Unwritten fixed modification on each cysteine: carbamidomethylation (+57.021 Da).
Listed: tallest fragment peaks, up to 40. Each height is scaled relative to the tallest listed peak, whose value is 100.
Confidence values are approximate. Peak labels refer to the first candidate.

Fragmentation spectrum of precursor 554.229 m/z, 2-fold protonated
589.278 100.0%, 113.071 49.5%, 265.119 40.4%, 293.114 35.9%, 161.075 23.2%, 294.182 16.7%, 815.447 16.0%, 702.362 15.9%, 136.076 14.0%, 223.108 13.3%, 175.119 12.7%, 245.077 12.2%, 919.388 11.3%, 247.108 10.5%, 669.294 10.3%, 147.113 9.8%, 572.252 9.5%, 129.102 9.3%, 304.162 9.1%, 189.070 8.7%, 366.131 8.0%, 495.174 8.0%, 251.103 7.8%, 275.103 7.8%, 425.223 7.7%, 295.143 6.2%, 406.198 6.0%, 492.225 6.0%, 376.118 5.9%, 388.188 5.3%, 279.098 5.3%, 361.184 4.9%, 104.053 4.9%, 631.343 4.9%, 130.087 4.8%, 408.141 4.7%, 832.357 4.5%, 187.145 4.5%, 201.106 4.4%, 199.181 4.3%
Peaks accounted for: [(104.053, "imm M"), (129.102, "y1-18"), (130.087, "y1-17"), (136.076, "imm Y"), (147.113, "y1"), (161.075, "a2"), (189.070, "b2"), (294.182, "y2"), (366.131, "int(SYD)"), (376.118, "int(DEM)"), (408.141, "int(YDE)"), (425.223, "y3"), (495.174, "int(SYDE)"), (669.294, "y5"), (832.357, "y6"), (919.388, "y7")]
Peptide call: GMSYDEMFK, 99%
PTMs: none
Monoisotopic mass: 1106.4413 Da
Bond coverage: 6 of 8
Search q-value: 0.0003
Neutral mass: 1106.443 Da
Residues whose order the peaks leave open: G1-M2, D5-E6
Likely also present: EYLIPMGER (2+), giving y1 175.119, b2 293.114, y2 304.162, y3 361.184, b3 406.198, y4 492.225, y5 589.278, y6 702.362, y7 815.447

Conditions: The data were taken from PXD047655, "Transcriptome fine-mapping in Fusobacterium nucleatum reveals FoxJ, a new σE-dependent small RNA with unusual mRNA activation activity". Sample organism: Fusobacterium nucleatum subsp. nucleatum ATCC 23726. Conditions of this sample: strain: ATCC 23726; material: cells; genome: NZ_CP028109.1. Enzymatic digestion was performed using trypsin. Mass spectrometer: Orbitrap Fusion. Fragmentation method: HCD.